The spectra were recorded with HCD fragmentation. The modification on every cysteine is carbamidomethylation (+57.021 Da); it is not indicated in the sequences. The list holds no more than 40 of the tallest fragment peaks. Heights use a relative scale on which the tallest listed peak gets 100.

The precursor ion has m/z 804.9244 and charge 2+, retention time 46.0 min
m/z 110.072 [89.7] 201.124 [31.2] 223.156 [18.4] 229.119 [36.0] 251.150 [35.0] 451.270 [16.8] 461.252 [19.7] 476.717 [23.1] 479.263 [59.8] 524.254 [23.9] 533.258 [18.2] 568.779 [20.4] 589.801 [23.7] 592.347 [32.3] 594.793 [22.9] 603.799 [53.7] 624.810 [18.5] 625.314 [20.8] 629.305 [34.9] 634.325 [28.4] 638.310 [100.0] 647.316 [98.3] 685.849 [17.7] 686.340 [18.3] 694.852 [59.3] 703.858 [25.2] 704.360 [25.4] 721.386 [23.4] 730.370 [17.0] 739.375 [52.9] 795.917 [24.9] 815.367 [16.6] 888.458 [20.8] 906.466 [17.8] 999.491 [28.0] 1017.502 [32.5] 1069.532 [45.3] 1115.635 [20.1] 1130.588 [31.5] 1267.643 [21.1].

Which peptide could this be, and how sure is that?
EVIHLEAGGYHSLAL
Chance of being right: 99%
Alternatives: n/a

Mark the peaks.
888.46 is y(9); 1017.50 is y(10); 1130.59 is y(11); 1267.64 is y(12); 634.33 is y(12)²⁺; 229.12 is b(2); 479.26 is b(4); 592.35 is b(5); 721.39 is b(6); 906.47 is b(9); 1069.53 is b(10); 603.80 is b(11)²⁺; 647.32 is b(12)²⁺; 703.86 is b(13)²⁺; 739.38 is b(14)²⁺; 999.49 is y(10)-H2O; 625.31 is y(12)-H2O²⁺; 461.25 is b(4)-H2O; 594.79 is b(11)-H2O²⁺; 638.31 is b(12)-H2O²⁺; 694.85 is b(13)-H2O²⁺; 730.37 is b(14)-H2O²⁺; 201.12 is a(2); 451.27 is a(4); 795.92 is precursor-H2O²⁺; 223.16 is internal IH-CO; 251.15 is internal IH; 110.07 is Imm-H; 704.36 is b(13)²⁺ iso1

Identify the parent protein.
Alsin (ALS2, Q96Q42), residues 560 to 574.